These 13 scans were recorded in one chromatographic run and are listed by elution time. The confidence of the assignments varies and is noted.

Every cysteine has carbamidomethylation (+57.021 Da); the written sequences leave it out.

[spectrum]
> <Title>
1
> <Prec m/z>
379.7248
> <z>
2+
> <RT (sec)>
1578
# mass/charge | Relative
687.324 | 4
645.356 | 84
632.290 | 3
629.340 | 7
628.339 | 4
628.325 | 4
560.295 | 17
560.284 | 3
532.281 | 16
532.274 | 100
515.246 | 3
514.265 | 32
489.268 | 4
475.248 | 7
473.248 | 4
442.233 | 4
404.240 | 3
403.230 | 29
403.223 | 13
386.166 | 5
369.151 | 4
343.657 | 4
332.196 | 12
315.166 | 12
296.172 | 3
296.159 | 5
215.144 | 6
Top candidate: LLEAQGK - 0.90
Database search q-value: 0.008; Measured neutral mass: 757.435 Da; Residues whose order the peaks leave open: Q5-K7
Labelled peaks:
* 315.166 = y3-NH3
* 332.196 = y3
* 386.166 = int. EAQG
* 403.230 = y4
* 442.233 = int. LEAQ
* 514.265 = y5-H2O
* 515.246 = y5-NH3
* 532.274 = y5
* 628.325 = y6-NH3
* 645.356 = y6

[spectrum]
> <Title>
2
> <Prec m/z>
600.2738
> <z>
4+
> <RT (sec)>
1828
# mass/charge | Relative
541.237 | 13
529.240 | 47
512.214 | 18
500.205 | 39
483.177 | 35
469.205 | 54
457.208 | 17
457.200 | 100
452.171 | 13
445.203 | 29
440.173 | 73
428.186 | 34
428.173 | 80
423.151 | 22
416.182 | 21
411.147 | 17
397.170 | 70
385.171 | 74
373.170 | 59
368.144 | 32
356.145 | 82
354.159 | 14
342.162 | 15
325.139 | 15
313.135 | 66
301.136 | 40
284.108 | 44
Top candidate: unknown
Measured neutral mass: 2397.066 Da

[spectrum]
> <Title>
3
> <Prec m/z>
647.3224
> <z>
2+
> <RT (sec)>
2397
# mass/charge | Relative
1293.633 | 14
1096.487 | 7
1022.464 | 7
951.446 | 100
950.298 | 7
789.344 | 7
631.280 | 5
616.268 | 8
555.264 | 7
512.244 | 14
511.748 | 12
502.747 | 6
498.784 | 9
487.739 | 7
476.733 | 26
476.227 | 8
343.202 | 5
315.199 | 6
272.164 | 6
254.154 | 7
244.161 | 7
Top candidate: unknown
Measured neutral mass: 1292.630 Da

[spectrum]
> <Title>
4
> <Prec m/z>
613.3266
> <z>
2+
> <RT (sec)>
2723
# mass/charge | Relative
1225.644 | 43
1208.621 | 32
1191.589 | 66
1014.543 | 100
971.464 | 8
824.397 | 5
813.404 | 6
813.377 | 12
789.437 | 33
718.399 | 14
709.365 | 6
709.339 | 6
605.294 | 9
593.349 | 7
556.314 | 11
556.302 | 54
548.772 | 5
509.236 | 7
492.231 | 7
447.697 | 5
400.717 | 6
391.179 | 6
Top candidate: NPPQAILTEDK - 0.98
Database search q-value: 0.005; Measured neutral mass: 1224.639 Da; Residues whose order the peaks leave open: P3-Q4, E9-K11
Labelled peaks:
* 391.179 = y3
* 492.231 = y4
* 556.302 = y10 2+
* 718.399 = y6
* 789.437 = y7
* 1014.543 = y9
* 1225.644 = p

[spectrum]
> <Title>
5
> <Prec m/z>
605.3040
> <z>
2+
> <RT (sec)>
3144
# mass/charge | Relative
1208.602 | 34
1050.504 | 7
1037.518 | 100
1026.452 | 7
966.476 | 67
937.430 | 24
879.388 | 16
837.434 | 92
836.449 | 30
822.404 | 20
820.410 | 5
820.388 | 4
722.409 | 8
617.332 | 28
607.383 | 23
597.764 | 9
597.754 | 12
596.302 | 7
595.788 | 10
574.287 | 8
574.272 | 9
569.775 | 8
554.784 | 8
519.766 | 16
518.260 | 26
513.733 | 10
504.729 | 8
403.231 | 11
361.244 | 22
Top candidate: not identified
Measured neutral mass: 1208.593 Da

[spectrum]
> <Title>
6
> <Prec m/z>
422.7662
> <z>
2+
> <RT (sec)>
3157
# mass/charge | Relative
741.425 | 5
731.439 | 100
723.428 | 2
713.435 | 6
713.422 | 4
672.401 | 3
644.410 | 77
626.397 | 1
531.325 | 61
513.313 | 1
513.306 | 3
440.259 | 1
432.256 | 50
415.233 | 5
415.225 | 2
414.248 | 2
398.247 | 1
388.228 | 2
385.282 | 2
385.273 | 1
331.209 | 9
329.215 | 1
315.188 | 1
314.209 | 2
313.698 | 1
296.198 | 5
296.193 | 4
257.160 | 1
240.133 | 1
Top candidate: LSLVTGVR - 0.98
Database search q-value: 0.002; Measured neutral mass: 843.518 Da; Residues whose order the peaks leave open: G6-R8
Labelled peaks:
* 257.160 = y2-NH3
* 296.198 = b3-H2O
* 314.209 = b3
* 331.209 = y3
* 414.248 = y4-H2O
* 415.233 = y4-NH3
* 432.256 = y4
* 513.313 = y5-H2O
* 531.325 = y5
* 626.397 = y6-H2O
* 644.410 = y6
* 713.435 = y7-H2O
* 731.439 = y7

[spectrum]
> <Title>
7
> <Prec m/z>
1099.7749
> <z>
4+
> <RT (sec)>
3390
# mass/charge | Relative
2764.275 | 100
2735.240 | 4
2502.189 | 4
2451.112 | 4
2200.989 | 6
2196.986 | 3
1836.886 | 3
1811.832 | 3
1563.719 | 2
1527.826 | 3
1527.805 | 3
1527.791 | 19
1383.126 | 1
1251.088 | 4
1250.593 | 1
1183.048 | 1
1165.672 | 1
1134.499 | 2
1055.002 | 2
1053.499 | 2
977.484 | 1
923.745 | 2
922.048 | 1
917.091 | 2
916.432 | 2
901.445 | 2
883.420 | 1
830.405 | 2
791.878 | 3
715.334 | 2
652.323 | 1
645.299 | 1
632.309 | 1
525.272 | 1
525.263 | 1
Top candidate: not identified
Measured neutral mass: 4395.070 Da

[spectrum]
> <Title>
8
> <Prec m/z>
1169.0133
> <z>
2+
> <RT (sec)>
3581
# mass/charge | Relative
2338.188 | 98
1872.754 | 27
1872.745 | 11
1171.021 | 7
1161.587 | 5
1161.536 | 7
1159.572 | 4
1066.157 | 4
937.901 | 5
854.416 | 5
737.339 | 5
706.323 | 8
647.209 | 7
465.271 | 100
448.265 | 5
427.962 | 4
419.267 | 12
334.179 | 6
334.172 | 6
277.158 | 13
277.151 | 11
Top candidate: no reliable match
Measured neutral mass: 2336.012 Da

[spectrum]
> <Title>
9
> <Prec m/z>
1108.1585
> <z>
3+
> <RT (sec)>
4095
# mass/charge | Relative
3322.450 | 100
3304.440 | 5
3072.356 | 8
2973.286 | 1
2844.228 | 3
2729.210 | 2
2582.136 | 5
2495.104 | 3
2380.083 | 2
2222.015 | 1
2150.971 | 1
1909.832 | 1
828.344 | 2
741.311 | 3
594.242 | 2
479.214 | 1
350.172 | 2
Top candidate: no peptide assigned
Measured neutral mass: 3321.454 Da

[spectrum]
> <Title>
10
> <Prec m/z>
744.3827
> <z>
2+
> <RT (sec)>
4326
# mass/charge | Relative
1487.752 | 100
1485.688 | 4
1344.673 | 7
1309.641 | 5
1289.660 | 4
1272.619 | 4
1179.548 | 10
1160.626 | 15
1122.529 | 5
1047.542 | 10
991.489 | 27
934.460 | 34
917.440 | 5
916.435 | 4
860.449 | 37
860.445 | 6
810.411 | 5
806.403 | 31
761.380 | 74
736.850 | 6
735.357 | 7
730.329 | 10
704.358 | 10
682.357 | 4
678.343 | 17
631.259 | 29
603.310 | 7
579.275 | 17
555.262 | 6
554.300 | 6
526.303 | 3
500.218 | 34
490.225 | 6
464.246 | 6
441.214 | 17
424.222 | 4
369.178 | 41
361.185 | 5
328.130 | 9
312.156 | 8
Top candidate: unidentified
Measured neutral mass: 1486.751 Da

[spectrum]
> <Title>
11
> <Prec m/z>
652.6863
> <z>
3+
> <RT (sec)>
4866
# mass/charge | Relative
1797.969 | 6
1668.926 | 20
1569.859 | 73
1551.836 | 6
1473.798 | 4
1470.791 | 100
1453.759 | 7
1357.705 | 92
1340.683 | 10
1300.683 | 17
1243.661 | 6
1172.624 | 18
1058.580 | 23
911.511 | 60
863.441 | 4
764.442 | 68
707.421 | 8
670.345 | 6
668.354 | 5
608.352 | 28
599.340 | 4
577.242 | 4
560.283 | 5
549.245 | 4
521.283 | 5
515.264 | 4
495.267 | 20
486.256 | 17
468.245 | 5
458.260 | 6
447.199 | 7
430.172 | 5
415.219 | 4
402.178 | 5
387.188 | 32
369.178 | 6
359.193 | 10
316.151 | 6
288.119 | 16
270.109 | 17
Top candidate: none found
Measured neutral mass: 1955.037 Da

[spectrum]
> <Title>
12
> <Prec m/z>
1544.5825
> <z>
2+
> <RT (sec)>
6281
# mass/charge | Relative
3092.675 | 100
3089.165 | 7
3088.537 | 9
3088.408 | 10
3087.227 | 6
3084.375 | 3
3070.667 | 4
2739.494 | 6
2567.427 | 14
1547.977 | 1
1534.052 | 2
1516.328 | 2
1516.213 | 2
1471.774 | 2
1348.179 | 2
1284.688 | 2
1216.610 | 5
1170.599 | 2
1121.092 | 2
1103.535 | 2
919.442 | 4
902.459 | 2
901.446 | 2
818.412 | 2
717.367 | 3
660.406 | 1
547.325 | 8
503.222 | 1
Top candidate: unidentified
Measured neutral mass: 3087.150 Da

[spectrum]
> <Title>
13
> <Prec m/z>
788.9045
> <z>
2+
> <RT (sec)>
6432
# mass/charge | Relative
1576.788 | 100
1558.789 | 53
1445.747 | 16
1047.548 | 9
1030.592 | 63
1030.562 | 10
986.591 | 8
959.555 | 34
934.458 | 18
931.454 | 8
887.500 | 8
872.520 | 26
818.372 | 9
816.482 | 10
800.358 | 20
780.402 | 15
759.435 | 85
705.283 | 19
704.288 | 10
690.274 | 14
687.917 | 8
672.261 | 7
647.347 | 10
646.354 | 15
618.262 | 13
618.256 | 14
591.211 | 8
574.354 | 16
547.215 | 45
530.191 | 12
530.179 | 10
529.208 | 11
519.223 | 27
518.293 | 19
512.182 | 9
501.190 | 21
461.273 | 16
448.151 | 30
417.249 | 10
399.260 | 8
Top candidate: IFGSLQLQENWNK - 0.35 / anything else - 0.65
Measured neutral mass: 1575.794 Da
Labelled peaks:
* 518.293 = b5
* 646.354 = b6
* 759.435 = b7
* 780.402 = p-NH3 2+
* 800.358 = y6-H2O
* 818.372 = y6
* 887.500 = b8
* 931.454 = y7

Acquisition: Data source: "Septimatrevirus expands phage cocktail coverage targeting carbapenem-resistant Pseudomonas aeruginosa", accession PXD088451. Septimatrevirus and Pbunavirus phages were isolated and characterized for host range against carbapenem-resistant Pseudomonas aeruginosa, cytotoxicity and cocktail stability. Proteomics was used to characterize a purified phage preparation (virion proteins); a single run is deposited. Digestion enzyme: trypsin. Source instrument: timsTOF HT.